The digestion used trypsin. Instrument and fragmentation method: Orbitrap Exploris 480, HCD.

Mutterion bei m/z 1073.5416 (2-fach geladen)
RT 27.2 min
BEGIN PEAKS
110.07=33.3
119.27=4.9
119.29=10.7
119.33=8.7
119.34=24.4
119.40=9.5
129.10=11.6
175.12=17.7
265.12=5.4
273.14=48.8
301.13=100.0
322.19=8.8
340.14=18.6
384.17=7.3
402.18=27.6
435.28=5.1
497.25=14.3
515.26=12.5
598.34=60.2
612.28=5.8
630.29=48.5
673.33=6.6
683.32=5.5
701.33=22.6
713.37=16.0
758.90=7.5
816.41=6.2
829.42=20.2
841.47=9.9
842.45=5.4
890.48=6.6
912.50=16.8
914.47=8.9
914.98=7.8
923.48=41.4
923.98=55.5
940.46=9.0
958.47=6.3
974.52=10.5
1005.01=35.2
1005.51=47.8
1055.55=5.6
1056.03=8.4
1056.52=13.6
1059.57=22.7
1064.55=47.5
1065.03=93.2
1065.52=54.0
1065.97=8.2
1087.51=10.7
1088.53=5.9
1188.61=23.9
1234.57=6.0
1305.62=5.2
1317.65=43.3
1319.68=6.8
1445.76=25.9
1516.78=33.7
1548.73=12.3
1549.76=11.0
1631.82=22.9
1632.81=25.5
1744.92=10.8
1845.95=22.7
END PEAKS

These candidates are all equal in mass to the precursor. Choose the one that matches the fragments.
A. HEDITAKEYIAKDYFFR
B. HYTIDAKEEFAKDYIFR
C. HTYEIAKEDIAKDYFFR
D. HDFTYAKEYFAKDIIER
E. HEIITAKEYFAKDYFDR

Answer: B (HYTIDAKEEFAKDYIFR). Matching the b and y ions to the spectrum gives 5 for A, 29 for B, 7 for C, 2 for D and 2 for E.

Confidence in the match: high, 99%
Annotation: b2 301.13 | precursor-17^2+ 1065.03 | y4 598.34 | y15^2+ isotope 923.98 | a2 273.14 | b5 630.29 | y16^2+ isotope 1005.51 | y10 1317.65 | y15^2+ 923.48 | y16^2+ 1005.01 | y12 1516.78 | imm(H) 110.07 | b3 402.18 | y11 1445.76 | y13 isotope 1632.81 | y9 1188.61 | y13 1631.82 | y15 1845.95 | y8 1059.57 | b6 701.33 | b7 829.42 | y1 175.12 | y7 912.50 | y5 713.37 | b4-18 497.25 | b4 515.26 | b13 1548.73 | b9 1087.51 | y6 841.47 | b8-18 940.46 | y15-18^2+ 914.47 | y2 322.19 | y12^2+ 758.90 | b3-18 384.17 | a6 673.33 | b8 958.47 | y13^2+ 816.41 | b10 1234.57 | b5-18 612.28 | b6-18 683.32 | internal-YT 265.12 | b11 1305.62 | y3 435.28